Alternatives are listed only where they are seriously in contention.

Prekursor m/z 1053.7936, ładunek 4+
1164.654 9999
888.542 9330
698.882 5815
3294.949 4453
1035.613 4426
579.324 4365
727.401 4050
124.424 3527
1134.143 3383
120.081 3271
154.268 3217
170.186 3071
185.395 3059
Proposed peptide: KDARVEEVLNEIYDLFIDLDASEEQLEFPVLYAIGR
Confidence: tentative, 60%
Precursor neutral mass: 4211.145 Da
Peak labels: 579.324 y5; 888.542 y8 +PVL; 1035.613 y9 +F; 1164.654 y10 +E; 698.882 b12++; 120.081 imm. F

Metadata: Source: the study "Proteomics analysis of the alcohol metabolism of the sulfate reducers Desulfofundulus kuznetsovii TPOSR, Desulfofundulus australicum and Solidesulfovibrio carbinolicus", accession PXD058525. The sample: material: cells; genotype: wild type; treatment: electron donor: ethanol; dose: 20 mM; medium: sulfate basal medium with cobalt and vitamin B12; time: mid-exponential phase. For digestion, trypsin was used. Spectra were recorded on Orbitrap Exploris 480 using HCD fragmentation.